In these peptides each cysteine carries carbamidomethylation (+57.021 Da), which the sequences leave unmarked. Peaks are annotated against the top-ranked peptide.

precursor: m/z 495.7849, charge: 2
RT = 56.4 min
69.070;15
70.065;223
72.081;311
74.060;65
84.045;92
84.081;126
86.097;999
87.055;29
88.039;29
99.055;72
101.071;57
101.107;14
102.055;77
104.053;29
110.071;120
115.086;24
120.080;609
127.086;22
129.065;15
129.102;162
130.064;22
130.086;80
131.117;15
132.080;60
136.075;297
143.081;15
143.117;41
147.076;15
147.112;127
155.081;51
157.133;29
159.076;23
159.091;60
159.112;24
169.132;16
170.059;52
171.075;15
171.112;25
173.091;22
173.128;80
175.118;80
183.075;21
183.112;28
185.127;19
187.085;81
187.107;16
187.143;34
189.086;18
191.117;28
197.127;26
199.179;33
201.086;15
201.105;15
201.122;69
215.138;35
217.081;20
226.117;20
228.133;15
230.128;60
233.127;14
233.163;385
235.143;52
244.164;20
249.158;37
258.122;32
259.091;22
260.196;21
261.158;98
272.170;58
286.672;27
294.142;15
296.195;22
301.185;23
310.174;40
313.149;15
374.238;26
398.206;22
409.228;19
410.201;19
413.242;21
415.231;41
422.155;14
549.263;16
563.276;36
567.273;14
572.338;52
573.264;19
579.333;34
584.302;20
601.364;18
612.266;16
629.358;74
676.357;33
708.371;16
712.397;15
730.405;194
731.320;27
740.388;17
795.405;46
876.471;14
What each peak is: y_1 at 147.11, y_2 at 260.20, y_3 at 374.24, y_5 at 572.34, y_5++ at 286.67, y_6 at 629.36, y_7 at 730.41, b_2 at 261.16, y_1-H2O at 129.10, y_1-NH3 at 130.09, y_7-H2O at 712.40, y_8-H2O++ at 413.24, a_2 at 233.16, internal GP-CO at 127.09, internal GP at 155.08, internal TG at 159.08, internal LT-CO at 187.14, internal LT-H2O at 197.13, internal LT at 215.14, internal NL at 228.13, internal PTN at 313.15, Imm-P at 70.07, Imm-T at 74.06, Imm-K-NH3 at 84.08, Imm-L/I at 86.10, Imm-N at 87.06, Imm-K at 101.11, Imm-F at 120.08
Sequence: FLTGPTNLK (almost certain, 98%)
PTMs: none | Explained intensity: 55% | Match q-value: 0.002 | Protein: CCZ1 homolog, vacuolar protein trafficking and biogenesis associated (CCZ1B, A0A671W4H1) | Taxon: Sparus aurata | Precursor neutral mass: 989.555 Da | Residues whose order the peaks leave open: F1-L2, P5-T6

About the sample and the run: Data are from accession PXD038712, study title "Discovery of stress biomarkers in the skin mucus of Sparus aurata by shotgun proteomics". The biological source of the sample is Sparus aurata. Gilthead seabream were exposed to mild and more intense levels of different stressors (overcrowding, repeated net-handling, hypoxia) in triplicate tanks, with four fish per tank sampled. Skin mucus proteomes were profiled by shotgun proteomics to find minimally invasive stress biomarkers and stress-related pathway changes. Recorded for this sample: material: skin mucus; treatment: hypoxia. Proteins were digested with trypsin. The measurements were made on Q Exactive.